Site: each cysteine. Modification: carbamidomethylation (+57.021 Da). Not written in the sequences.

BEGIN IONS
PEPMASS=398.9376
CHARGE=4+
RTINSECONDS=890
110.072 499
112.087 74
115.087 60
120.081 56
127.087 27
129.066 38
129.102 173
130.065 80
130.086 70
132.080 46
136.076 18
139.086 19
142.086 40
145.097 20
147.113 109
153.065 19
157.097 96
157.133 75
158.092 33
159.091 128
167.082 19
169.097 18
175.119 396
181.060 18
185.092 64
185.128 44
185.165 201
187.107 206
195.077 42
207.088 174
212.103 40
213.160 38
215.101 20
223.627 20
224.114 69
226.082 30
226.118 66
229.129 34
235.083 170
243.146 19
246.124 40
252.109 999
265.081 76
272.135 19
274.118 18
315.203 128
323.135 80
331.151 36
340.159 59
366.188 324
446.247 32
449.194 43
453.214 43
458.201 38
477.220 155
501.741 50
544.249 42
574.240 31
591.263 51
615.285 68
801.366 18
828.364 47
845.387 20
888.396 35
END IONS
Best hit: HNPQNPSWADRDR (99%)
Mods: none
Theoretical neutral mass: 1591.7240 Da
Intensity explained: 58%
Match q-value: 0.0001
Protein match: Transketolase 1 (tktA, P27302)
Residues: 47-59
Order taken from the database: H1-N2, P3-Q4, S7-D10, R11-D12
Labelled peaks:
mz,ion
110.072,immonium H
112.087,immonium R-NH3
157.097,int PS-CO
158.092,y1-NH3
159.091,immonium W
167.082,int PS-H2O
175.119,y1
185.092,int PS
212.103,int NP
223.627,y3 2+
224.114,a2
226.118,int PQ
235.083,b2-NH3
246.124,int SW-CO
252.109,b2
272.135,y2-H2O
274.118,int SW
331.151,b3-H2O
340.159,int NPQ
446.247,y3
453.214,y7 2+
458.201,int ADRD
477.220,b4
501.741,y8 2+
544.249,y4-NH3
591.263,b5
615.285,y5-NH3
801.366,y6-NH3
888.396,y7-NH3

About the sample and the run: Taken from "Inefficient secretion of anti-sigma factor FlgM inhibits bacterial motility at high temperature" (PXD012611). The sample was obtained from Escherichia coli. Conditions of this sample: run type: fraction series; material: cells; pool: peptides of all growth temperatures (37°C and 42°C); extract: high pH reversed-phase peptide fraction. The enzyme used for digestion was trypsin. These spectra were measured on Q Exactive.